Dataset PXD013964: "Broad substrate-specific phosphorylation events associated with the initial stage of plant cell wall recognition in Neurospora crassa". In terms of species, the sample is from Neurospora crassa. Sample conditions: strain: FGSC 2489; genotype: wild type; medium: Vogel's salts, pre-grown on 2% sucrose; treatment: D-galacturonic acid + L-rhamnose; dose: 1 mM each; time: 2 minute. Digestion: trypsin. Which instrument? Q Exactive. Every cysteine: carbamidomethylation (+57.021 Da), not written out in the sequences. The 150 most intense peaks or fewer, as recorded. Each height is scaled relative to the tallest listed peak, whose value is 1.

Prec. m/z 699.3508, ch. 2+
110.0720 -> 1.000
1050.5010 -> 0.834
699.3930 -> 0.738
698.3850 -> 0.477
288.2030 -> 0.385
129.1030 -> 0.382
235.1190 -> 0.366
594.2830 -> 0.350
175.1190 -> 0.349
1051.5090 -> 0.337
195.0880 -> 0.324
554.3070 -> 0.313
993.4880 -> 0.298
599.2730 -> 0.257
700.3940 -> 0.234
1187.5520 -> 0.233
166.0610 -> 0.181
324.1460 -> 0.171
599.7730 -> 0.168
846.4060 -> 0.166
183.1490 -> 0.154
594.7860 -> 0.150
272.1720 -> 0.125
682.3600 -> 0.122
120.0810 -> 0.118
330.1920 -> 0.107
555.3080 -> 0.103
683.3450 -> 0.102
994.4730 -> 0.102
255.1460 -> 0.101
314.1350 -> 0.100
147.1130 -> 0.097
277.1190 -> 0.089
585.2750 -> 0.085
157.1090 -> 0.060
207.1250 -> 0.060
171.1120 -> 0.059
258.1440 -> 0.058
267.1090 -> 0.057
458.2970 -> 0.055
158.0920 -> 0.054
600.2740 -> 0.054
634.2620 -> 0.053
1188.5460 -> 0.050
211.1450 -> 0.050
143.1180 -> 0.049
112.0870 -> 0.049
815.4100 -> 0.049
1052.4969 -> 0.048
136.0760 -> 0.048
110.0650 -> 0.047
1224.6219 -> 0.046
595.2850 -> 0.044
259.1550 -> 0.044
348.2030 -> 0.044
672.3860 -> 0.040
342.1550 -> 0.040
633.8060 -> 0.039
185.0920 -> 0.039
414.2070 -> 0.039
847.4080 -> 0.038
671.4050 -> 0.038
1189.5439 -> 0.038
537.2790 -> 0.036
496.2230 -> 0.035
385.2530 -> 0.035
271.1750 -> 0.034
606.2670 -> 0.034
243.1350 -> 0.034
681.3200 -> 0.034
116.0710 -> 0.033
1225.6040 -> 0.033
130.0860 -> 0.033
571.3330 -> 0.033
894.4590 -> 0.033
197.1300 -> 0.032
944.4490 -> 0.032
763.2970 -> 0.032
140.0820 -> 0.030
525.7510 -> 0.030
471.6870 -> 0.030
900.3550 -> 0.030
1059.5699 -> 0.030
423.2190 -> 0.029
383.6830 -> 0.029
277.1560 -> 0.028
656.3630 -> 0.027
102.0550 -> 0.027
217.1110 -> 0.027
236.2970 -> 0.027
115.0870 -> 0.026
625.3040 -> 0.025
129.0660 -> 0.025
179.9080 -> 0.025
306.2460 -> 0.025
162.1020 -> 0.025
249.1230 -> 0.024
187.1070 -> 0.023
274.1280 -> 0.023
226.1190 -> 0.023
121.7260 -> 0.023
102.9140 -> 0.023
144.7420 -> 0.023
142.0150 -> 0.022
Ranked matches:
* IPHGFYEHEIR - 0.99
Modified residues: none; Formula: C65H92N18O17; Explained intensity: 57%; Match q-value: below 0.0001; From protein: RRM domain-containing protein (NCU08518, Q7SBX5); Position in protein: 199-209; Taxon: Neurospora crassa
Matched peaks: 102.06 immonium E, 110.07 immonium H, 112.09 immonium R-NH3, 120.08 immonium F, 136.08 immonium Y, 157.11 y1-H2O, 158.09 y1-NH3, 175.12 y1, 183.15 a2, 195.09 int HG, 207.13 int PH-CO, 211.15 b2, 235.12 int PH, 243.14 int EI, 267.11 int EH, 271.18 y2-NH3, 288.20 y2, 330.19 b3-H2O, 342.16 int HGF, 348.20 b3, 525.75 y8++, 537.28 y4-NH3, 554.31 y4, 555.31 y4 isotope, 585.28 y9-H2O++, 594.28 y9++, 594.79 y9++ isotope, 595.29 y9++ 2nd isotope, 633.81 y10-H2O++, 683.35 y5, 846.41 y6, 847.41 y6 isotope, 993.49 y7, 1050.50 y8, 1051.51 y8 isotope, 1187.55 y9, 1188.55 y9 isotope, 1189.54 y9 2nd isotope